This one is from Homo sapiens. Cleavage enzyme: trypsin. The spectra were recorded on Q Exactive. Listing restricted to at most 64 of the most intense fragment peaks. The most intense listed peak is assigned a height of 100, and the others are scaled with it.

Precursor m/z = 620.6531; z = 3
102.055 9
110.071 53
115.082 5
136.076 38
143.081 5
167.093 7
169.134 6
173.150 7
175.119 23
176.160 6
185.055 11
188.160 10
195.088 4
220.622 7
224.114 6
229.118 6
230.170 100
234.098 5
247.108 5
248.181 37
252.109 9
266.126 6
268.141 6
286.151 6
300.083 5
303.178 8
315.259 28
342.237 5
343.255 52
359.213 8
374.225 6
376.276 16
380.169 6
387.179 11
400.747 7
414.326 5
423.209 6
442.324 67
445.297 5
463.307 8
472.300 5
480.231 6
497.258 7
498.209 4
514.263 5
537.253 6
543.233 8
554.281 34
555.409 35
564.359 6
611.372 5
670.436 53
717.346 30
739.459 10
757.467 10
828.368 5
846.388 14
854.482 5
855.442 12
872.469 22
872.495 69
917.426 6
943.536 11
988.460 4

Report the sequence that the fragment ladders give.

Precursor (3+) at m/z 620.6531: neutral mass 1858.937 Da.

Series: y; read from: C-terminus; start: water plus a proton (19.018):
y1 175.119: +156.101 = R
y2 303.178: +128.059 = Q
y4 497.258: +194.080 = a gap (could be G + H, in either order)
y5 554.281: +57.023 = G
y6 717.346: +163.065 = Y
y7 846.388: +129.042 = E
y8 917.426: +71.038 = A
y9 988.460: +71.034 = A
From the last y ion to the whole peptide (MH+): 871.48 = an unassigned stretch

With a proton (1.007) as the starting point, the b ladder from the N-terminus reads:
b1 343.255: +342.248 = L/I with the terminal +229.16
b2 442.324: +99.069 = V
b3 555.409: +113.085 = L/I
b4 670.436: +115.027 = D
b5 757.467: +87.031 = S
b6 872.495: +115.028 = D
b7 943.536: +71.041 = A

Reading, N- to C-terminus: [TMT6plex]-LVLDSDAAEYG[gap 194.080]QR (unresolved stretches are given as masses). L is written for L/I.

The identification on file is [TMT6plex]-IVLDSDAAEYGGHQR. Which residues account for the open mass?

194.080 = GH (calculated 194.080)
Its calculated mass is 1858.938 Da, and the precursor gives 1858.937.

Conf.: almost certain
What each peak is:
m/z 230.170: whole tag
m/z 872.495: b6
m/z 442.324: b2
m/z 670.436: b4
m/z 110.071: Imm-H
m/z 343.255: b1
m/z 136.076: Imm-Y
m/z 555.409: b3
m/z 554.281: y5
m/z 717.346: y6
m/z 315.259: a1
m/z 175.119: y1
m/z 846.388: y7
m/z 943.536: b7
m/z 757.467: b5
m/z 739.459: b5-H2O
m/z 102.055: Imm-E
m/z 252.109: int(GGH)
m/z 303.178: y2
m/z 167.093: int(GH-CO)
m/z 497.258: y4
m/z 220.622: y3++
m/z 537.253: y5-NH3
m/z 266.126: int(HQ)
m/z 229.118: int(LD)
m/z 480.231: y4-NH3
m/z 380.169: int(GGHQ)
m/z 423.209: y3-NH3
m/z 286.151: y2-NH3
m/z 917.426: y8
m/z 143.081: int(AA)
m/z 828.368: y7-H2O
m/z 854.482: b6-H2O
m/z 414.326: a2
m/z 988.460: y9
m/z 195.088: int(GH)